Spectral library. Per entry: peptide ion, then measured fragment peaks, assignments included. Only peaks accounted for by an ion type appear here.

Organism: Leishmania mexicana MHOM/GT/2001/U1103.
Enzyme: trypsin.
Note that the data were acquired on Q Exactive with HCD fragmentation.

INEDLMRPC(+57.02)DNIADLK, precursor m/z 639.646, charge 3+
200.139/14% [a2]  211.108/23% [b2-NH3]
228.134/34% [b2]  242.186/13% [y2-H2O]
260.197/100% [y2]  340.151/19% [b3-NH3]
359.120/19% [internal NED]  375.224/22% [y3]
446.261/21% [y4]  455.175/12% [b4-NH3]
487.159/14% [internal PC(+57.02)DN]  673.388/13% [y6]
723.366/14% [y12(2+)]  780.872/11% [y13(2+)]
893.902/11% [y15-NH3(2+)]  902.417/16% [y15(2+)]
1045.499/17% [y9]
ID confidence: 0.99

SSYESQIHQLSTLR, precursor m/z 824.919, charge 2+
199.071/6% [internal ES-H2O]  215.139/4% [internal TL]
216.098/14% [internal SQ]  217.082/3% [internal ES]
223.108/8% [internal SY-CO]  242.150/3% [internal QI]
251.103/6% [internal SY]  251.151/4% [internal IH]
265.118/11% [internal YE-CO]  266.124/13% [internal HQ]
271.177/4% [y2-NH3]  288.203/5% [y2]
293.113/21% [internal YE]  320.124/31% [b3-H2O]
327.131/7% [internal ESQ-H2O]  338.135/9% [b3]
345.141/4% [internal ESQ]  362.134/6% [internal SYE-H2O]
379.208/10% [internal QIH]  380.144/10% [internal SYE]
389.250/7% [y3]  427.747/4% [y7(2+)]
439.184/5% [a4]  449.165/6% [b4-H2O]
466.240/4% [internal SQIH]  467.176/13% [b4]
476.283/24% [y4]  536.199/6% [b5-H2O]
554.210/5% [b5]  589.366/28% [y5]
591.834/3% [y10(2+)]  664.256/4% [b6-H2O]
682.268/4% [b6]  699.414/6% [y6-H2O]
700.403/10% [y6-NH3]  717.426/52% [y6]
795.354/4% [b7]  837.457/10% [y7-NH3]
854.484/100% [y7]  932.412/4% [b8]
967.569/39% [y8]  1060.468/2% [b9]
1078.600/4% [y9-NH3]  1095.627/18% [y9]
1164.641/4% [y10-H2O]  1165.630/6% [y10-NH3]
1182.659/40% [y10]  1293.690/4% [y11-H2O]
1311.698/17% [y11]  1474.760/5% [y12]
ID confidence: 0.99

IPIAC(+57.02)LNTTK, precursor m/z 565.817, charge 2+
183.149/89% [a2]  185.129/2% [internal IA]
211.144/39% [b2]  216.098/3% [internal NT]
232.075/8% [internal AC(+57.02)]  246.127/5% [internal C(+57.02)L-CO]
248.160/8% [y2]  274.122/6% [internal C(+57.02)L]
282.180/12% [internal PIA]  345.159/9% [internal IAC(+57.02)]
349.208/13% [y3]  388.164/7% [internal C(+57.02)LN]
442.210/7% [internal PIAC(+57.02)]  445.240/2% [y4-H2O]
446.225/3% [y4-NH3]  463.251/22% [y4]
489.214/3% [internal C(+57.02)LNT]  509.275/13% [y9(2+)]
555.298/2% [b5]  559.307/2% [y5-NH3]
576.333/14% [y5]  669.335/3% [internal PIAC(+57.02)LN]
718.349/2% [y6-H2O]  736.366/27% [y6]
789.389/9% [y7-H2O]  790.380/7% [y7-NH3]
807.403/100% [y7]  920.486/46% [y8]
1017.533/16% [y9]
ID confidence: 0.99

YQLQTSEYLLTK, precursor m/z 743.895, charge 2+
230.150/6% [y2-H2O]  248.160/28% [y2]
275.102/34% [b2-NH3]  292.129/100% [b2]
361.245/25% [y3]  380.145/14% [internal SEY]
405.212/13% [b3]  474.328/18% [y4]
481.194/16% [internal TSEY]  493.230/11% [internal SEYL]
637.390/15% [y5]  853.466/13% [y7]
1065.546/12% [y9-NH3]  1082.565/7% [y9]
ID confidence: 0.99